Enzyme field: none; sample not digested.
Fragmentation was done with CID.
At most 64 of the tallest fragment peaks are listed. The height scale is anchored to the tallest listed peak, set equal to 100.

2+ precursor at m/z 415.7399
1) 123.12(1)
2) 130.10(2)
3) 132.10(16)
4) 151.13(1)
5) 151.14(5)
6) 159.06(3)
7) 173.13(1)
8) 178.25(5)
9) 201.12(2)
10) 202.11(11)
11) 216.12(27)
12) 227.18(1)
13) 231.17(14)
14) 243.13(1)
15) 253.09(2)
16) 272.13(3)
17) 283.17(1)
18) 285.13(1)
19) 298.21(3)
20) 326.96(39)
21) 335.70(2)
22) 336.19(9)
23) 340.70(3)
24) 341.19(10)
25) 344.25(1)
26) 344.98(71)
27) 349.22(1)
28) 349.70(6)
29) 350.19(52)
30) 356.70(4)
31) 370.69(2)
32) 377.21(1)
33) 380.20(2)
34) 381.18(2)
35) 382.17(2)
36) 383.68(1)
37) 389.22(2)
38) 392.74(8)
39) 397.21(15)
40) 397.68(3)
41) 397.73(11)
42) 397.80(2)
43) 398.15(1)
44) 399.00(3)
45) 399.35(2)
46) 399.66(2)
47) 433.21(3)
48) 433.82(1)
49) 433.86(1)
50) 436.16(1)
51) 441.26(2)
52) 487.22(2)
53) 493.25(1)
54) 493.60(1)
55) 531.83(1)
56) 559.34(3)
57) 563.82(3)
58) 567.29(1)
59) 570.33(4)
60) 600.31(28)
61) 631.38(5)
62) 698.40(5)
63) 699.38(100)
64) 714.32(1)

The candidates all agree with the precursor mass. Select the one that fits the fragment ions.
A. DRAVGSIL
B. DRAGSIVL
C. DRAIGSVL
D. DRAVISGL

Answer: B
Matched fragment ions of the b and y series: 5 for A, 9 for B, 7 for C and 5 for D.

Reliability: 99%
Matched peaks: y1 at 132.10; internal SI-CO at 173.13; internal SI at 201.12; y2 at 231.17; b2 at 272.13; b7-H2O^2 at 341.19; y3 at 344.25; y7-H2O^2 at 349.22; b7^2 at 350.19; b5 at 487.22; y6 at 559.34; b6 at 600.31; b7 at 699.38